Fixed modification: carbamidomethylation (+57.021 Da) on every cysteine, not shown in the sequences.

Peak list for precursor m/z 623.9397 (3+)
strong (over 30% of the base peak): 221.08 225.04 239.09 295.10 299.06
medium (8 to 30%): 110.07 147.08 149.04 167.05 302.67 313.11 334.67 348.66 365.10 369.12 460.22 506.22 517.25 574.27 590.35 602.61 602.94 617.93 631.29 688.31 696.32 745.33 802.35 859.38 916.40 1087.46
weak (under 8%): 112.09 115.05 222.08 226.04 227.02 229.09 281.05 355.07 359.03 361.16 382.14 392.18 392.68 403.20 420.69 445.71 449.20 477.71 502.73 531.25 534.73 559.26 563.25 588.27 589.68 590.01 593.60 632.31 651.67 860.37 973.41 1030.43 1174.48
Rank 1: M[Oxidation]GRPTHSGGGGGGGGGGGGGGGGR
Estimated probability: 0.99
Other candidates: none in contention
Chemical formula: C69H112N32O28S
Intensity explained: 36%
Species: Homo sapiens
Neutral mass: 1868.797 Da
Matched peaks:
immonium H 110.07
immonium R-NH3 112.09
internal GGGG 229.09
b6++ 348.66
b3 361.16
b7++ 392.18
y5 403.20
b8++ 420.69
b9++ 449.20
y6 460.22
b10++ 477.71
b11++ 506.22
y7 517.25
b12++ 534.73
b5 559.26
b13++ 563.25
y8 574.27
p-CH4SO+++ 602.61
p-CH4SO+++ iso1 602.94
p-H2O+++ 617.93
y9 631.29
y10 688.31
b6 696.32
y11 745.33
y12 802.35
y13 859.38
y14 916.40
y15 973.41
y16 1030.43
y17 1087.46
y18 1174.48

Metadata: The sample was taken from Homo sapiens. Sample conditions: run type: fraction series; strain: MHCC97H; material: cells; health: hepatocellular carcinoma; method: Q Exactive, data-dependent LC-MS/MS. Which fragmentation method? HCD.